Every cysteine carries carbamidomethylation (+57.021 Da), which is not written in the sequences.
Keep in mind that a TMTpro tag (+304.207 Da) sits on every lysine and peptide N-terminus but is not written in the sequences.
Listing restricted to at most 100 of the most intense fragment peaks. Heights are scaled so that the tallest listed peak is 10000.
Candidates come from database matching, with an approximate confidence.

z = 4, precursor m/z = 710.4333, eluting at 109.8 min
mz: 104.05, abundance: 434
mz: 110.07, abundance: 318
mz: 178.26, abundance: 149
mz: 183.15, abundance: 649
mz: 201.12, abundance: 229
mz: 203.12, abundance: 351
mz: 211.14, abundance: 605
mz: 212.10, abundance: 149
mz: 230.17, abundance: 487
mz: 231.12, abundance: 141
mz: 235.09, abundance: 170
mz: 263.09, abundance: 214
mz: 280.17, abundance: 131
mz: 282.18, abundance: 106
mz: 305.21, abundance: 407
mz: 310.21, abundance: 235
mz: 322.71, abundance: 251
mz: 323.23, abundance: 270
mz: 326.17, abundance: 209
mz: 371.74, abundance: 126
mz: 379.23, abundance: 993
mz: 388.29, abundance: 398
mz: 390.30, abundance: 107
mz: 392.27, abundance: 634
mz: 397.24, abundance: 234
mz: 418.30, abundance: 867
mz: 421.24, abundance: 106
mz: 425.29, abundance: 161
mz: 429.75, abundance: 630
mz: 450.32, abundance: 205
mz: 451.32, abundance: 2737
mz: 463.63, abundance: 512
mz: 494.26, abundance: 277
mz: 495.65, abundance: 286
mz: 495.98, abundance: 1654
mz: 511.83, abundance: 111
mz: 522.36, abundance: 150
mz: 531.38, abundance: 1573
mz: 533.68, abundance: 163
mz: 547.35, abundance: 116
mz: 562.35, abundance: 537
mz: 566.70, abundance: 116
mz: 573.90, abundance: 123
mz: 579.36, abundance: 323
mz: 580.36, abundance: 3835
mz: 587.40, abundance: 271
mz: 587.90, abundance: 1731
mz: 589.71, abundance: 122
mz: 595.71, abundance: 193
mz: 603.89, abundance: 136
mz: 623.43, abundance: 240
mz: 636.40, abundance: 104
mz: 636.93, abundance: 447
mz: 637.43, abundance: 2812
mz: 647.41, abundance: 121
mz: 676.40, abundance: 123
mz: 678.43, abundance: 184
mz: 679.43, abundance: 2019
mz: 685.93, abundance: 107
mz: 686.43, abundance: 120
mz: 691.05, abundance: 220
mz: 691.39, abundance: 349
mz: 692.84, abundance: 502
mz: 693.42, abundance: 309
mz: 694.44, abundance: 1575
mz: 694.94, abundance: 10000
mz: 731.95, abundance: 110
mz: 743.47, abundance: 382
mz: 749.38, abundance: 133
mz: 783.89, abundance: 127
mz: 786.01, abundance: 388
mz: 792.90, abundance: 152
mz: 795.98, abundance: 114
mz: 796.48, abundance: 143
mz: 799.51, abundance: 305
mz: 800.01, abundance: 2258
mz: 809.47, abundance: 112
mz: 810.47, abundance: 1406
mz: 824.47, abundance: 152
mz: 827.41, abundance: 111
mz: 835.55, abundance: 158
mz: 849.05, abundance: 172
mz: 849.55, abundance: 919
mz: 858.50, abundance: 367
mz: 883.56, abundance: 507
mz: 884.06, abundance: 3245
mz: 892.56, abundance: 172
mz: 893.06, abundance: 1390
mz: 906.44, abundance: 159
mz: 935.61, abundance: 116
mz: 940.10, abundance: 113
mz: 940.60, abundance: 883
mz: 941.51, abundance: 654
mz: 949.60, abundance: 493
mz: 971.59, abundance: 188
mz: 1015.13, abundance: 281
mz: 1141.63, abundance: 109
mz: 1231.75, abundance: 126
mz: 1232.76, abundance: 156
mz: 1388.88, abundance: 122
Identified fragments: 451.32 -> y1 +K | 580.36 -> y2 +E | 679.43 -> y3 +V | 810.47 -> y4 +M | 941.51 -> y5 +M | 1141.63 -> y7 +SL | 418.30 -> b1 +I | 531.38 -> b2 +L | 587.90 -> b5++ +PNK | 637.43 -> b6++ +V | 1388.88 -> b7 +D | 694.94 -> b7++ | 743.47 -> b8++ +P | 800.01 -> b9++ +L | 849.55 -> b10++ +V | 893.06 -> b11++ +S | 949.60 -> b12++ +L | 1015.13 -> b13++ +M | 562.35 -> y2-H2O | 685.93 -> b7-H2O++ | 686.43 -> b7-NH3++ | 884.06 -> b11-H2O++ | 940.60 -> b12-H2O++ | 390.30 -> a1 | 183.15 -> internal LP-CO | 201.12 -> internal SL | 203.12 -> internal MV-CO | 211.14 -> internal LP | 212.10 -> internal PN | 231.12 -> internal MV | 235.09 -> internal MM-CO | 263.09 -> internal MM | 310.21 -> internal PLV | 326.17 -> internal DPL | 397.24 -> internal PLVS | 647.41 -> internal KVD | 858.50 -> internal PNKVD | 104.05 -> imm M | 305.21 -> tag ion
Peptide matches:
  ILPNKVDPLVSLMMVEK, probability 0.99
PTMs: only the fixed ones
Chemical formula: C111[13C]21H227N23[15N]6O33S2
Calculated mass: 2837.6944 Da
Share of listed intensity explained: 71%
Bond coverage: 14 of 16
Protein: 26S proteasome regulatory subunit 8 (Psmc5, P62196)
Organism: Mus musculus
Precursor neutral mass: 2837.704 Da
Residues whose order the peaks leave open: P3-K5

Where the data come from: This one is from Mus musculus. Recorded for this sample: material: heart. Proteins were cut into peptides with trypsin. Spectra were acquired by HCD fragmentation; the instrument was Orbitrap Fusion Lumos.